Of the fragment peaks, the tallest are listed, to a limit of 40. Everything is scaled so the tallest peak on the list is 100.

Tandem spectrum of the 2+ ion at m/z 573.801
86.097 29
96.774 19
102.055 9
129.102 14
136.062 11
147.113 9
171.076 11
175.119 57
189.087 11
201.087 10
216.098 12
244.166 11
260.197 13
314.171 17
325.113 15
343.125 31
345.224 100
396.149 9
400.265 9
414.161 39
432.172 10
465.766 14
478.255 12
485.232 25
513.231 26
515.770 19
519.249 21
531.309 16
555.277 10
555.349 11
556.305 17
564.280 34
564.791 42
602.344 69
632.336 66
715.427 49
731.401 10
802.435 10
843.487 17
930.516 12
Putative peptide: ESSGAIAMRPK
Estimated confidence: high
Modifications: none; Formula: C47H83N15O16S; Calculated monoisotopic mass: 1145.5863 Da; Intensity explained: 44%; Backbone bonds with an ion: 8 of 10; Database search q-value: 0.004; Precursor neutral mass: 1145.587 Da; Cleavage: one end was not made by the enzyme; Order not shown by the fragments: E1-S2, G4-A5
Identified fragments: 147.113 y1, 244.166 y2, 400.265 y3, 531.309 y4, 602.344 y5, 715.427 y6, 843.487 y8, 930.516 y9, 465.766 y9(2+), 432.172 b5, 129.102 y1-18, 343.125 b4-18, 414.161 b5-18, 102.055 a1, 189.087 a2, 564.791 p-18(2+), 216.098 int. SGA, 86.097 immonium L/I

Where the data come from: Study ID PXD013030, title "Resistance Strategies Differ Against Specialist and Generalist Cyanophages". Recorded for this sample: organism: Synechococcus; treatment: cyanophage infection. Digestion protease: trypsin. Recorded with HCD fragmentation (instrument: Q Exactive).